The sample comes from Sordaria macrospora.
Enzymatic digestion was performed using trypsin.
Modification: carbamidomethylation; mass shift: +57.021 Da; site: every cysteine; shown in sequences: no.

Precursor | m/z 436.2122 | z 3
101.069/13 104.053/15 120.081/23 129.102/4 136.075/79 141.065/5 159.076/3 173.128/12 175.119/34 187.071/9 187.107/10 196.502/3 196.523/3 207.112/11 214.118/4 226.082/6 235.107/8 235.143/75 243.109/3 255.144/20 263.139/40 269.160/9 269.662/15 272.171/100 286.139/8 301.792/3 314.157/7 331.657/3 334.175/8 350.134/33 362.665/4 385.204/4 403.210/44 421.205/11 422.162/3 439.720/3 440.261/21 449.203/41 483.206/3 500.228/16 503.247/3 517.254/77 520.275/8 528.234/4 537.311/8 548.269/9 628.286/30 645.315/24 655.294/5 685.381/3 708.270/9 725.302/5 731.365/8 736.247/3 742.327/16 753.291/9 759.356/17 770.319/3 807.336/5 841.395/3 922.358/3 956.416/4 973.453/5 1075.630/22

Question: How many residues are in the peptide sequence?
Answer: Number of residues: 11.

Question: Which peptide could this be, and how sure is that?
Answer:
#1 VYADVNQNMPR 99%

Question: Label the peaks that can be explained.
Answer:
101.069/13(none) 104.053/15(Imm-M) 120.081/23(none) 129.102/4(none) 136.075/79(Imm-Y) 141.065/5(none) 159.076/3(AD-CO internal) 173.128/12(none) 175.119/34(y1+) 187.071/9(AD internal) 187.107/10(none) 196.502/3(none) 196.523/3(none) 207.112/11(YA-CO internal) 214.118/4(VN internal) 226.082/6(none) 235.107/8(YA internal) 235.143/75(a2+) 243.109/3(NQ internal) 255.144/20(y2-NH3+) 263.139/40(b2+) 269.160/9(none) 269.662/15(none) 272.171/100(y2+) 286.139/8(ADV internal) 301.792/3(none) 314.157/7(none) 331.657/3(none) 334.175/8(b3+) 350.134/33(YAD internal) 362.665/4(none) 385.204/4(y3-H2O+) 403.210/44(y3+) 421.205/11(y7-NH3++) 422.162/3(none) 439.720/3(none) 440.261/21(none) 449.203/41(b4+) 483.206/3(none) 500.228/16(y4-NH3+) 503.247/3(none) 517.254/77(y4+) 520.275/8(a5+) 528.234/4(none) 537.311/8(none) 548.269/9(b5+) 628.286/30(y5-NH3+) 645.315/24(y5+) 655.294/5(none) 685.381/3(none) 708.270/9(none) 725.302/5(none) 731.365/8(none) 736.247/3(none) 742.327/16(y6-NH3+) 753.291/9(none) 759.356/17(y6+) 770.319/3(none) 807.336/5(none) 841.395/3(y7-NH3+) 922.358/3(none) 956.416/4(y8-NH3+) 973.453/5(y8+) 1075.630/22(none)